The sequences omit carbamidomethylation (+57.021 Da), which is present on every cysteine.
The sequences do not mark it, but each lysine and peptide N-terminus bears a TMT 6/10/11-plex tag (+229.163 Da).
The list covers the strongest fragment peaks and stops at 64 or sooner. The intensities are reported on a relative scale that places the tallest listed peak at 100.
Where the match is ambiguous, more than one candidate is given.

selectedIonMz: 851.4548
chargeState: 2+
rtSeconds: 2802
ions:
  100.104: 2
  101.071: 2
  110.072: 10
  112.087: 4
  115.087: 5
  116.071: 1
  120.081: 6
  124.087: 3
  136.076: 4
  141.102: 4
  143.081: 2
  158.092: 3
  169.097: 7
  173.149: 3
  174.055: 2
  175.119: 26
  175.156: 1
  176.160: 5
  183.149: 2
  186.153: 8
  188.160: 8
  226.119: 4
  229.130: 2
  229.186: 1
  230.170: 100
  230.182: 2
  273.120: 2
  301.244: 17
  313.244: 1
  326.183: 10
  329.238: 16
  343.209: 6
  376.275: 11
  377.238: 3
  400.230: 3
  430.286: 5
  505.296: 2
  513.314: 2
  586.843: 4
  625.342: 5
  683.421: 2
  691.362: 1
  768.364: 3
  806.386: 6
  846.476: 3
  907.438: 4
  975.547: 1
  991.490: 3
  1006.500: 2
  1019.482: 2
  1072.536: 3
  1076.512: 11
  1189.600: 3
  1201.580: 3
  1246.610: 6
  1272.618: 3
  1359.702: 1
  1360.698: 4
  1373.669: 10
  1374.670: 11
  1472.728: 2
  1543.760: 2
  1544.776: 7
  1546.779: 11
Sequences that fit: {"VTAEN[Ammonia-loss]EYGIGLPAR": "70%"}
Measured neutral mass: 1700.895 Da
Peak assignments: immonium R-NH3 112.09 | immonium Y 136.08 | y(1)-NH3 158.09 | y(1) 175.12 | y(2)-NH3 229.13 | cleaved tag 230.17 | a(1) 301.24 | y(3)-NH3 326.18 | b(1) 329.24 | y(3) 343.21 | b(2) 430.29 | y(5) 513.31 | y(7) 683.42 | y(8) 846.48 | a(7) 991.49 | b(7) 1019.48 | y(10) 1072.54 | b(8) 1076.51 | b(9) 1189.60 | y(11) 1201.58 | b(10) 1246.61 | y(12) 1272.62 | b(11) 1359.70 | y(13) 1373.67 | y(13)+i 1374.67

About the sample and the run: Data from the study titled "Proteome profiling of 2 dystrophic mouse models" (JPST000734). Species: Mus musculus. Protein digestion was performed with trypsin. MS instrument: Q Exactive | fragmentation: HCD.